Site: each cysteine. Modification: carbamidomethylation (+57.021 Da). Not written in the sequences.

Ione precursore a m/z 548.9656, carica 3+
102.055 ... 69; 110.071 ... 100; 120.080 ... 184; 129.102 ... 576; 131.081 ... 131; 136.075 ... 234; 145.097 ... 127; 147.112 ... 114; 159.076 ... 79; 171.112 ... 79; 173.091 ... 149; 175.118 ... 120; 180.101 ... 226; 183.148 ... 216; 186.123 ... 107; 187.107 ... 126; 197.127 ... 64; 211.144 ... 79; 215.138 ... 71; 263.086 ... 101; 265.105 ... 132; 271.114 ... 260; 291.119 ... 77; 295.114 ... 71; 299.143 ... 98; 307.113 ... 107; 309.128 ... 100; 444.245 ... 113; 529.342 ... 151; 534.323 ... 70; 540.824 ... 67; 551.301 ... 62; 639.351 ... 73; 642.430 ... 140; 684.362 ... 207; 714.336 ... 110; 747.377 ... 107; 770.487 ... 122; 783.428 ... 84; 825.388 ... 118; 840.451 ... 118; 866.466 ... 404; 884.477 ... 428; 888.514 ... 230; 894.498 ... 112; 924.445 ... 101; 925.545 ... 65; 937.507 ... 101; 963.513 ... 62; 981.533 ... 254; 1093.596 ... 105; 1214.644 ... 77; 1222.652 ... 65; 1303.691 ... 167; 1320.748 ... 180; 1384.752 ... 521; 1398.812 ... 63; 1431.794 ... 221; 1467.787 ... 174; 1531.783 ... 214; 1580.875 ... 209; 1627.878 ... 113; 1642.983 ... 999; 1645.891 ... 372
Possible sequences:
#1 LM[Oxidation]GLEALKSHIM[Oxidation]AAK 90%
PTMs: oxidation on M2 and oxidation on M12 | Molecular formula: C71H125N19O21S2 | Calculated mass: 1643.8739 Da | Matched intensity: 23% | Cleavages seen: 5 of 14
Matched peaks: 102.06 imm(E) | 110.07 imm(H) | 129.10 y1-H2O | 145.10 y3^2 | 147.11 y1 | 197.13 b2-CH4SO | 684.36 y13-NH3^2 | 1214.64 y11 | 1320.75 y13-CH4SO | 1384.75 y13 | 1467.79 y14-CH4SO | 1531.78 y14

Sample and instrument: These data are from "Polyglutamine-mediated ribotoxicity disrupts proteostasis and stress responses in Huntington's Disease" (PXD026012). Species listed for the study: Homo sapiens and Mus musculus. Sample conditions: method: HCD, Orbitrap MS/MS peak list (MaxQuant). Protease used: trypsin. Fragment m/z values are singly charged equivalents where a charge could be assigned, and as recorded otherwise.